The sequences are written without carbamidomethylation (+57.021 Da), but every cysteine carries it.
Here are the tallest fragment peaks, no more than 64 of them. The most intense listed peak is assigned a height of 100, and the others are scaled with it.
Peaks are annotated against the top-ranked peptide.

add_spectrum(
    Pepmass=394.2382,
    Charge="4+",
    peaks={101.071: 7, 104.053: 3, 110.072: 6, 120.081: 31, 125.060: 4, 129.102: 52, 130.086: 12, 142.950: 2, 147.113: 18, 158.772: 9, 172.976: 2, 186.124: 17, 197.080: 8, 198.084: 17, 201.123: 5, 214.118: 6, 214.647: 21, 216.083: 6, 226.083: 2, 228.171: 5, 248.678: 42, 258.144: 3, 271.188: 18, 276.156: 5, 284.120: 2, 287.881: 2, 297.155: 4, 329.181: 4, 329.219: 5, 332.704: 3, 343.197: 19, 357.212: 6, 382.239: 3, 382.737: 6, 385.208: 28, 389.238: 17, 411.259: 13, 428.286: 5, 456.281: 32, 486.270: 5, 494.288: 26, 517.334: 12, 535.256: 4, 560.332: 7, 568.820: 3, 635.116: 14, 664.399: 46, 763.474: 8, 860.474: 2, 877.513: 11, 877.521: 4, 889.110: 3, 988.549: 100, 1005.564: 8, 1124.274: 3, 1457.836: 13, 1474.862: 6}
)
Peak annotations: 147.113 y1 +K; 276.156 y2 +E; 389.238 y3 +L; 517.334 y4 +K; 664.399 y5 +F; 332.704 y5²⁺; 763.474 y6 +V; 382.239 y6²⁺; 877.513 y7 +N; 1005.564 y8 +Q; 1474.862 y12; 228.171 b2 +VK; 343.197 b3 +D; 456.281 b4 +I; 129.102 y1-H2O; 130.086 y1-NH3; 258.144 y2-H2O; 988.549 y8-NH3; 494.288 y8-H2O²⁺; 1457.836 y12-NH3; 428.286 a4; 186.124 internal NV-CO; 214.118 internal NV; 357.212 internal KDI; 101.071 imm Q; 120.081 imm F
Peptide call: VKDILQNVFKLEK
Match confidence: 99%
Mods: none
Precursor error: -0.1 ppm
Intensity explained: 65%
Cleavages seen: 12 of 12
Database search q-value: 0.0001
From protein: ATP-dependent DNA helicase Q1 (RECQL, P46063)
Protein positions: 79-91
Protein's organism: Homo sapiens
Order taken from the database: none

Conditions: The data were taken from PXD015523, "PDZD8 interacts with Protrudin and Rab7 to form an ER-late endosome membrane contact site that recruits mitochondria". Biological source: Homo sapiens. Sample conditions: strain: HCT116; material: cells; treatment: DSP crosslinking; extract: immunoprecipitation, on-bead tryptic digest. The digesting enzyme was trypsin. Analysis was carried out on Q Exactive Plus. Note that fragments of known charge are reported as if singly charged.